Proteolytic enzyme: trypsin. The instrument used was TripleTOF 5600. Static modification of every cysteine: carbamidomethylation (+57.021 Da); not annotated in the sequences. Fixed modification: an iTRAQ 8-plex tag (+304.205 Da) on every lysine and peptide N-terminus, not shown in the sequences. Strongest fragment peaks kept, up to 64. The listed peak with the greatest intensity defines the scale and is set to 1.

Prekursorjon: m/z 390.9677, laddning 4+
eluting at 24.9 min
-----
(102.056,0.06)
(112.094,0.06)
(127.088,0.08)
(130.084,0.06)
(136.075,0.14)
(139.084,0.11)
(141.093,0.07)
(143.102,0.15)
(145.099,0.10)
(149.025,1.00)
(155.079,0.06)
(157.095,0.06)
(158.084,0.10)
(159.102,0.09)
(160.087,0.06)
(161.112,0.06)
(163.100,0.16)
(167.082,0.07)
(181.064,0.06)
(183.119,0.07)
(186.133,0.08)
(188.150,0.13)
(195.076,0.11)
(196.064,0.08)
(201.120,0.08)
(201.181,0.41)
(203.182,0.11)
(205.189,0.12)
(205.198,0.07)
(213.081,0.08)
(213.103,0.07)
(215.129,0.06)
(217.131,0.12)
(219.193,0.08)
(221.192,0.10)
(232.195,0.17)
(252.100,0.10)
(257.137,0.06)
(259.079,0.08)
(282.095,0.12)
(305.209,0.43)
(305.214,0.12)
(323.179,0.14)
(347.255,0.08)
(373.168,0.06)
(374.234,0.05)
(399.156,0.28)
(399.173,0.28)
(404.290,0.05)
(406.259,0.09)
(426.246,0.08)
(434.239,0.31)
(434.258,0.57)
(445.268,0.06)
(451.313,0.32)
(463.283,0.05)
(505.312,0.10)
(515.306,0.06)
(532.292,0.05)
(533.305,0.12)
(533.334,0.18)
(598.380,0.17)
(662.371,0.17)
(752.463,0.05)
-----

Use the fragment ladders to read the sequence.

For the precursor at m/z 390.9677 in charge state 4+, the neutral mass is 1559.842 Da.

With water plus a proton (19.018) as the starting point, the y ladder from the C-terminus reads:
y1 451.313: +432.295 = K(+304.21)
y2 598.380: +147.067 = F
y4 752.463: +154.083 = a gap, perhaps G + P
Subtracting the last y ion from MH+: 808.39 = an unassigned stretch

b series, reading in from the N-terminus, initial value a proton (1.007):
b1 434.258: +433.251 = E with the terminal +304.21
b2 533.334: +99.076 = V
b3 662.371: +129.037 = E

Across the two ladders, b 662.371 to the complement of y 752.463: 147.02 = M(+15.99)

The steps fix EVEM(ox)[gap 154.083]FK, where a mass stands for residues that they leave open.

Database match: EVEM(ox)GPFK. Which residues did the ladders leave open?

GP accounts for the 154.083 gap (calc. 154.074).
Whole peptide: calculated 1559.848 Da, measured 1559.842.

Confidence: 0.99
Fragment annotation:
451.313  y1
598.380  y2
752.463  y4
434.258  b1
533.334  b2
662.371  b3
515.306  b2-H2O
406.259  a1
102.056  immonium E
305.214  whole tag